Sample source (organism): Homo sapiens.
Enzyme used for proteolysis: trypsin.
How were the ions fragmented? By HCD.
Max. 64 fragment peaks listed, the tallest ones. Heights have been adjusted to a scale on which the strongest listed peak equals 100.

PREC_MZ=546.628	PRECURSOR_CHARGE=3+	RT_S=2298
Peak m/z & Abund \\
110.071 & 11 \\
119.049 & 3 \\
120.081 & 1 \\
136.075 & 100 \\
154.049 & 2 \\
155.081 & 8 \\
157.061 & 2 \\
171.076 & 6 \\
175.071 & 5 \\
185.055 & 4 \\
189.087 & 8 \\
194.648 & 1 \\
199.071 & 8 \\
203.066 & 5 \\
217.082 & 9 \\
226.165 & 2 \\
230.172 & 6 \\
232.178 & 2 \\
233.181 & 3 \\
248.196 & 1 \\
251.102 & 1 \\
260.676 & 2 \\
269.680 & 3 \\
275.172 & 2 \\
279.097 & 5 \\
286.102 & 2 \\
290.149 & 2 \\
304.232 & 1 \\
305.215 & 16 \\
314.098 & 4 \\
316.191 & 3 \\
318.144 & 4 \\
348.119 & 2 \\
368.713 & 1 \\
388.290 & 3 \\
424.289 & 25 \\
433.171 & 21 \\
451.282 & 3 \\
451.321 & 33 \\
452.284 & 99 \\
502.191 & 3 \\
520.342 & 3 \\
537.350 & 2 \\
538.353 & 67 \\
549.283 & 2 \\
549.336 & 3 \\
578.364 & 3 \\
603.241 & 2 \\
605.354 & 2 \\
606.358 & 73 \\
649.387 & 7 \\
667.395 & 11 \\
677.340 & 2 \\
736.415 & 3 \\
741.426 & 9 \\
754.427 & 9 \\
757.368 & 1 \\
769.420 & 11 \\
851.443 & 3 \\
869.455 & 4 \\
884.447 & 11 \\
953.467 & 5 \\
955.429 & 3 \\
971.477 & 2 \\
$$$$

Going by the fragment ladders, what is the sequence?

In neutral form, the 3+ precursor at m/z 546.628 has a mass of 1636.862 Da.

The y ladder begins at 19.018 (water plus a proton) and is read from the C-terminus:
y1 451.321: +432.303 = K(+304.21)
y2 538.353: +87.032 = S
y3 667.395: +129.042 = E
y4 754.427: +87.032 = S
y5 869.455: +115.028 = D
Between the last y ion and the whole peptide (MH+): 768.41 = a stretch that the mass alone does not identify

b ladder as read from the N-terminus, with a proton (1.007) as the base:
b1 452.284: +451.277 = F with the terminal +304.21
b2 549.336: +97.052 = P
b3 606.358: +57.022 = G
b4 769.420: +163.062 = Y
b5 884.447: +115.027 = D
b6 971.477: +87.030 = S
How far from the last b ion to MH+ minus water? 648.38 = a stretch that the mass alone does not identify

The spectrum is assigned to (tmtpro)-FPGYDSESK(tmtpro), calculated mass 1636.859 Da.

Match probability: 0.99
Identified fragments:
F immonium: 120.081
Y immonium: 136.075
int. PG: 155.081
int. DS-CO: 175.071
int. DS-H2O: 185.055
int. SE-CO: 189.087
int. SE-H2O: 199.071
int. DS: 203.066
int. SE: 217.082
y1++: 226.165
int. YD-CO: 251.102
y2-H2O++: 260.676
y2++: 269.680
int. YD: 279.097
intact tag: 305.215
int. PGY: 318.144
y4-H2O++: 368.713
a1: 424.289
int. PGYD: 433.171
y1: 451.321
b1: 452.284
y2-H2O: 520.342
y2: 538.353
b2: 549.336
a3: 578.364
b3: 606.358
y3-H2O: 649.387
y3: 667.395
y4-H2O: 736.415
a4: 741.426
y4: 754.427
b4: 769.420
y5-H2O: 851.443
y5: 869.455
b5: 884.447
b6-H2O: 953.467
b6: 971.477